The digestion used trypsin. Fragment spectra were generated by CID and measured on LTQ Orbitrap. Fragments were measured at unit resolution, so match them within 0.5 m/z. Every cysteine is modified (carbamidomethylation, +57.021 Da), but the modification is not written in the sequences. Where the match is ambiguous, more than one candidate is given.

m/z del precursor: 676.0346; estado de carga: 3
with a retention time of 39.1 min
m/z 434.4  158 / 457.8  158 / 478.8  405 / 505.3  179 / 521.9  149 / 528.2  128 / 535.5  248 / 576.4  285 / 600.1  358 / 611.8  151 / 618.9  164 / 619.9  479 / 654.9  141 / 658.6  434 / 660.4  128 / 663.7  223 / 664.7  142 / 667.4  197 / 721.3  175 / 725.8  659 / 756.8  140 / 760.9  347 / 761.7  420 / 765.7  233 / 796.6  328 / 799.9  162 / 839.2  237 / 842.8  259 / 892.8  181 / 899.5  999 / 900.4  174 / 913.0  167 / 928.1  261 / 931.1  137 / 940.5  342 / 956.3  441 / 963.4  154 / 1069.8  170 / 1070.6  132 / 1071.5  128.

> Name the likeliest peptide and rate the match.
DILDENTRLPALVAASAEK (near certain)

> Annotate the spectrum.
434.4 is y4, 478.8 is y10++, 505.3 is y5, 535.5 is y11++, 576.4 is y6, 600.1 is y17+++, 619.9 is b11++, 667.4 is b12-H2O++, 721.3 is y14++, 725.8 is b13++, 761.7 is b14++, 842.8 is y16++, 899.5 is y17++, 940.5 is b18++, 956.3 is y18++, 1069.8 is y11, 1070.6 is b9